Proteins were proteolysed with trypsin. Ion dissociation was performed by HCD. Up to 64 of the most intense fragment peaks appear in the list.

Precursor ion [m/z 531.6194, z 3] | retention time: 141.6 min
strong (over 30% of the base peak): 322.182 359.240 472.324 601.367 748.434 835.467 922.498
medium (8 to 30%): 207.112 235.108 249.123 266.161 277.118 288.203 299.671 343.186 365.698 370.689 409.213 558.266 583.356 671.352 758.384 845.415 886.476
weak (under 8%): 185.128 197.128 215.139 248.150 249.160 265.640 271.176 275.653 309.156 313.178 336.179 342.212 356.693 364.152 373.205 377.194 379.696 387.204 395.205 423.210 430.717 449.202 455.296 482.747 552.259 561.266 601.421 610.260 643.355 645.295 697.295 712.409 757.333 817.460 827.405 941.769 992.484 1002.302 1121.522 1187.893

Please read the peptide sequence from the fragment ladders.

For the precursor at m/z 531.6194 in charge state 3+, the neutral mass is 1591.836 Da.

The y series is read from the C-terminus and starts from water plus a proton (19.018):
y2 288.203: +269.185 = possibly L/I + R
y3 359.240: +71.037 = A
y4 472.324: +113.084 = L/I
y5 601.367: +129.043 = E
y6 748.434: +147.067 = F
y7 835.467: +87.033 = S
y8 922.498: +87.031 = S
End of the y ladder to MH+: 670.35 = residues not identified by this step

b ladder, starting at 1.007 for a proton, read from the N-terminus:
b2 266.161: +265.154 = possibly H + K
b3 395.205: +129.044 = E
b4 558.266: +163.061 = Y
b5 671.352: +113.086 = L/I
b6 758.384: +87.032 = S
b7 845.415: +87.031 = S
b8 992.484: +147.069 = F
b9 1121.522: +129.038 = E

Sequence with mass gaps: <265.154>EYLSSFELA<269.185>. Read L as L or I.

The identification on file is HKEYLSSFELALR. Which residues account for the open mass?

- HK: calculated 265.154, observed 265.154
- LR: calculated 269.185, observed 269.185
Whole peptide: calculated 1591.836 Da, measured 1591.836.

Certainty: 99%
Ion assignments: int. LA (185.128), int. SF-CO (207.112), int. SF (235.108), b(2)-H2O (248.150), int. FE-CO (249.123), b(2) (266.161), y(2)-NH3 (271.176), int. FE (277.118), y(2) (288.203), b(5)(2+) (336.179), y(3)-NH3 (342.212), y(3) (359.240), int. SFE (364.152), b(6)-H2O(2+) (370.689), b(3)-H2O (377.194), b(6)(2+) (379.696), b(3) (395.205), b(7)(2+) (423.210), y(4)-NH3 (455.296), y(4) (472.324), b(9)-H2O(2+) (552.259), b(4) (558.266), b(9)(2+) (561.266), y(5)-H2O (583.356), y(5) (601.367), a(5) (643.355), b(5) (671.352), y(6) (748.434), b(6) (758.384), y(7)-H2O (817.460), b(7)-H2O (827.405), y(7) (835.467), b(7) (845.415), y(8) (922.498), b(8) (992.484), b(9) (1121.522)